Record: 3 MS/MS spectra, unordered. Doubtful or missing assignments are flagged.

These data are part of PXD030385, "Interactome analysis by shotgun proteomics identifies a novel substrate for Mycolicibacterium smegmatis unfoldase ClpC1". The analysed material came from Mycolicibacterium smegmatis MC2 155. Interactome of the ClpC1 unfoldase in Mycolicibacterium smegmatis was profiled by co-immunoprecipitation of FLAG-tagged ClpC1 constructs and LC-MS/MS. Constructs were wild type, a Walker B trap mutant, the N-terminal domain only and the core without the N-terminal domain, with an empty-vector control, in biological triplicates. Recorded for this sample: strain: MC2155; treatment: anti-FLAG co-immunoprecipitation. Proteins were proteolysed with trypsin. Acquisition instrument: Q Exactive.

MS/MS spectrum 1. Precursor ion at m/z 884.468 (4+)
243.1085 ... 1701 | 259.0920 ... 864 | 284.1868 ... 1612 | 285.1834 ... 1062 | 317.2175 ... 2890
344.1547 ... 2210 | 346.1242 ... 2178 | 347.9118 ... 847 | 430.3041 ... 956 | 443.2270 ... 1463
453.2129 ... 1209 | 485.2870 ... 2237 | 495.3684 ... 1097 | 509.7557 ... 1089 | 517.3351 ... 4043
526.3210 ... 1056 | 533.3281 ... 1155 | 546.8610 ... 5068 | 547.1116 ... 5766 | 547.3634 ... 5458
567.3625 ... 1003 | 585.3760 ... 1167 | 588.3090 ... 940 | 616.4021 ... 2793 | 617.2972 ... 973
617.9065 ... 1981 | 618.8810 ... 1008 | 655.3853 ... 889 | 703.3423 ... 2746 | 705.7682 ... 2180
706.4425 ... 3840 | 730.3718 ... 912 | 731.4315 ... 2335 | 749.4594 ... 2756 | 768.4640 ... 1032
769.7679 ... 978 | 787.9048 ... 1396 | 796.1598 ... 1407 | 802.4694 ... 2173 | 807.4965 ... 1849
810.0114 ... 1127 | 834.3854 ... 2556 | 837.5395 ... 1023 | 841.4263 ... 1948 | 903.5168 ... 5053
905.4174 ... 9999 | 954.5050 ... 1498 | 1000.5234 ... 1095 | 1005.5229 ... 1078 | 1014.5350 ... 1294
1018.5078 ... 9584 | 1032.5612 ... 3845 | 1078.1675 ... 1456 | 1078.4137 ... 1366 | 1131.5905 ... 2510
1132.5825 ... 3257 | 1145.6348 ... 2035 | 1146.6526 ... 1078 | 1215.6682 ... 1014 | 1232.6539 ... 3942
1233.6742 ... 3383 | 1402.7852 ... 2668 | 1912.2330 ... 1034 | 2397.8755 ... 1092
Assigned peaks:
y_3 +LGK 317.2175
y_4 +L 430.3041
y_5 +S 517.3351
y_6 +V 616.4021
y_7 +D 731.4315
y_8 +A 802.4694
y_9 +T 903.5168
y_10 +E 1032.5612
y_11 +L 1145.6348
y_14 +GLS 1402.7852
b_5 588.3090
b_6 +D 703.3423
b_7 +M 834.3854
b_8 +A 905.4174
b_8^2 453.2129
b_9 +I 1018.5078
b_9^2 509.7557
b_10 +L 1131.5905
b_11 +T 1232.6539
y_10-H2O 1014.5350
y_12-NH3 1215.6682
b_4-NH3 443.2270
b_8-CH4SO 841.4263
b_9-CH4SO 954.5050
int GGQ 243.1085
int EE 259.0920
int TGGQ 344.1547
int SEE 346.1242
Possible peptides:
1. KAM[Oxidation]LQDMAILTGGQVISEEVGLSLETADVSLLGK picked at isotope +2 90%
2. KAM[Oxidation]LQDMAILTGGQ[Deamidated]VISEEVGLSLETADVSLLGK picked at isotope +1 10%
The 1 Da shift has two readings: isotope or deamidation.

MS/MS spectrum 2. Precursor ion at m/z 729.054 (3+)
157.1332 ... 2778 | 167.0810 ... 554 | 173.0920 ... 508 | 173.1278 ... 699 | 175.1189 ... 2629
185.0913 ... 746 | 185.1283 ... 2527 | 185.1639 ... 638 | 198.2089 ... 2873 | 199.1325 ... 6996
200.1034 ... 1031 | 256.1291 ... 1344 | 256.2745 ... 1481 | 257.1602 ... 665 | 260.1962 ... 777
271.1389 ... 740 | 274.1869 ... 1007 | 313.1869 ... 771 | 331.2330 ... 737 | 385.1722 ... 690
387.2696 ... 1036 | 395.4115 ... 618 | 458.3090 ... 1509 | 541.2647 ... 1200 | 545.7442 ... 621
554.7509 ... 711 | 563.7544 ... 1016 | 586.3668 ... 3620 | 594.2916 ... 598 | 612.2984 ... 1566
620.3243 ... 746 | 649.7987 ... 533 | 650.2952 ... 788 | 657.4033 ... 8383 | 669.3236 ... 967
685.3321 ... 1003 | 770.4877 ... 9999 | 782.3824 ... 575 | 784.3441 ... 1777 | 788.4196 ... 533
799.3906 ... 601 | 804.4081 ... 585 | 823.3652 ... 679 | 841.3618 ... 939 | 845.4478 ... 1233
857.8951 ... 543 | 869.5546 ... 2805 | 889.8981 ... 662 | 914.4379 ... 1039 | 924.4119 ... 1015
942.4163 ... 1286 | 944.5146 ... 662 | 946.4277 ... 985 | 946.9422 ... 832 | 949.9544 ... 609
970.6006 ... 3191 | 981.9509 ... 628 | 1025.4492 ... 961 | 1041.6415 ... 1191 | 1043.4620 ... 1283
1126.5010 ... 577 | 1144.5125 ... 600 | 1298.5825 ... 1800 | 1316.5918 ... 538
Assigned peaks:
y_1 +R 175.1189
y_2 +V 274.1869
y_3 +L 387.2696
y_4 +A 458.3090
y_5 +Q 586.3668
y_6 +A 657.4033
y_7 +L 770.4877
y_8 +V 869.5546
y_9 +T 970.6006
y_10 +A 1041.6415
b_3^2 +KTD 173.0920
b_5 +D[Dehydrated]V 541.2647
b_6 +A 612.2984
b_7 +G 669.3236
b_8 +D 784.3441
b_9 +G 841.3618
b_10 +T 942.4163
b_11 +T 1043.4620
b_12 +T 1144.5125
b_14 +AT 1316.5918
y_2-NH3 257.1602
b_6-H2O 594.2916
b_9-H2O 823.3652
b_10-H2O 924.4119
b_11-H2O 1025.4492
b_12-H2O 1126.5010
b_12-H2O^2 563.7544
b_14-H2O 1298.5825
b_14-H2O^2 649.7987
int LA-CO 157.1332
int LA 185.1283
int AQ 200.1034
int AQA 271.1389
int LAQ 313.1869
b_14-H2O^2 M+1 650.2952
Possible peptides:
1. KTDD[Dehydrated]VAGDGTTTATVLAQALVR 40%
2. KTD[Dehydrated]DVAGDGTTTATVLAQALVR 40%
3. KT[Dehydrated]DDVAGDGTTTATVLAQALVR 5%
Localization is not certain.

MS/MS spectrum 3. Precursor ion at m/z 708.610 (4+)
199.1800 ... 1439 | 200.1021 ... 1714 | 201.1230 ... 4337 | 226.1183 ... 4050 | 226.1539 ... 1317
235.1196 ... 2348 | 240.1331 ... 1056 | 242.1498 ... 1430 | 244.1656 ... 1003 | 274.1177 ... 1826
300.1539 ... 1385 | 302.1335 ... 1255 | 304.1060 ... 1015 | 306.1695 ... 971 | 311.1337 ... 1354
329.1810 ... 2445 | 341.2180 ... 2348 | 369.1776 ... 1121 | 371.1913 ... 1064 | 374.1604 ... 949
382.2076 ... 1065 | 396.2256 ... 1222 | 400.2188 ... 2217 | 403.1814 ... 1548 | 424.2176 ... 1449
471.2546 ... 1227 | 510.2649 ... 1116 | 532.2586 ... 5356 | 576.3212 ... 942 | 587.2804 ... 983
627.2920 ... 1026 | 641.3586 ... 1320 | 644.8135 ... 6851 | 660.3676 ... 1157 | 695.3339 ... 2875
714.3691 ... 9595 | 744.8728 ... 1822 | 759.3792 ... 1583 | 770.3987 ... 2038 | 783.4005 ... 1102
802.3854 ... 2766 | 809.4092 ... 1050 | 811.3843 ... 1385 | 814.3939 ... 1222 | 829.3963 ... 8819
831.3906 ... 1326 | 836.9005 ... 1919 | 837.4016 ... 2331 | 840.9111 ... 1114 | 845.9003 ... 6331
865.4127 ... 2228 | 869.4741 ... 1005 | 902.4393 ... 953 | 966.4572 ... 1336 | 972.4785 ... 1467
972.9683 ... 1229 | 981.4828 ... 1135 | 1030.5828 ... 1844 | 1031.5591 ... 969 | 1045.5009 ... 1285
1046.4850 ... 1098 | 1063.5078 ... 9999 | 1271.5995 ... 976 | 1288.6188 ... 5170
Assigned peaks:
y_2 +PK 244.1656
y_3 +P 341.2180
y_6 +GC[Carbamidomethyl]R 714.3691
y_7 +N[Deamidated] 829.3963
y_8 +H 966.4572
y_9 +P 1063.5078
y_9^2 532.2586
y_11 +PQ 1288.6188
y_11^2 644.8135
y_12^2 +T 695.3339
y_13^2 +V 744.8728
y_14^2 +D 802.3854
y_15^2 +S 845.9003
y_16^2 +I 902.4393
y_18^2 +GT 981.4828
b_2 +SL 201.1230
b_3 +Q 329.1810
b_4 +A 400.2188
b_5 +A 471.2546
b_7 +GL 641.3586
b_8 +E 770.3987
b_9 +V 869.4741
y_2-H2O 226.1539
y_9-NH3 1046.4850
y_11-NH3 1271.5995
y_15-H2O^2 836.9005
y_18-H2O^2 972.4785
y_18-NH3^2 972.9683
b_4-H2O 382.2076
b_6-H2O 510.2649
int QA 200.1021
int PQ 226.1183
int PH 235.1196
int LQ 242.1498
int GLE 300.1539
int SDV 302.1335
int AGLE 371.1913
int GC[Carbamidomethyl]R 374.1604
int SDVT 403.1814
int TPQP 424.2176
y_15-H2O^2 M+1 837.4016
Possible peptides:
1. SLQAAGLEVGTISDVTPQPHN[Deamidated]GC[Carbamidomethyl]RPPK picked at isotope +1 90%